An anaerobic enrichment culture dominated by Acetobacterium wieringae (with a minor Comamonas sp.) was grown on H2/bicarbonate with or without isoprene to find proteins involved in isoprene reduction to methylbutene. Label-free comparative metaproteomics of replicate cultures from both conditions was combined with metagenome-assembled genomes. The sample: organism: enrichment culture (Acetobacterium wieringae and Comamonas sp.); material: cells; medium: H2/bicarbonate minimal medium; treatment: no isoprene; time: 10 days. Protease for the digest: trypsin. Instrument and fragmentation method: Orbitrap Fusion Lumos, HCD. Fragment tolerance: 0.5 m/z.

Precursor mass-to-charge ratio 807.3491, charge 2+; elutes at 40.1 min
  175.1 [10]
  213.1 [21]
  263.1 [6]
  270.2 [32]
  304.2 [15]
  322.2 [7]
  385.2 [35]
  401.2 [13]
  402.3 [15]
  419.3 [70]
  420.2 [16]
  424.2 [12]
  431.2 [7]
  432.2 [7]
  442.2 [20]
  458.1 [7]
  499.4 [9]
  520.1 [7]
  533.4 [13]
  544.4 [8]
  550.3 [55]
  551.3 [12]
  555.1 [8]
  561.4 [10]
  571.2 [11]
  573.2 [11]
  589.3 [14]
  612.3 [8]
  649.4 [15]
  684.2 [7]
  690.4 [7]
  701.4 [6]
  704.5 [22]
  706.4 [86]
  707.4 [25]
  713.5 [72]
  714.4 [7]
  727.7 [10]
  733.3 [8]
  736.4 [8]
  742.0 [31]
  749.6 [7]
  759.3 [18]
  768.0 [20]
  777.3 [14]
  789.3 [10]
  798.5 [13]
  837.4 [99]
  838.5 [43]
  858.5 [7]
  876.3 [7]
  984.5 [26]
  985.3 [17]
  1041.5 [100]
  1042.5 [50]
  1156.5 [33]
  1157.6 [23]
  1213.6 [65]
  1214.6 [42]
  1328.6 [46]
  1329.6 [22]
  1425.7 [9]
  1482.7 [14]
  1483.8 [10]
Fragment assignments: 175.1 = y1, 322.2 = y2, 419.3 = y3, 550.3 = y4, 649.4 = y5, 706.4 = y6, 837.4 = y7, 984.5 = y8, 1041.5 = y9, 1156.5 = y10, 1213.6 = y11, 1328.6 = y12, 1425.7 = y13, 713.5 = y13^2+, 1482.7 = y14, 742.0 = y14^2+, 401.2 = b4, 458.1 = b5, 573.2 = b6, 777.3 = b8, 304.2 = y2-18, 402.3 = y3-17, 533.4 = y4-17, 704.5 = y13-18^2+, 555.1 = b6-18, 612.3 = b7-18, 759.3 = b8-18, 798.5 = prec-18^2+, 420.2 = y3 13C, 551.3 = y4 13C, 707.4 = y6 13C, 838.5 = y7 13C, 985.3 = y8 13C, 1042.5 = y9 13C, 1157.6 = y10 13C, 1214.6 = y11 13C, 1329.6 = y12 13C, 1483.8 = y14 13C
Suggested sequence: MGPDGDGFMGVMPFR [0.99]
Mods: none | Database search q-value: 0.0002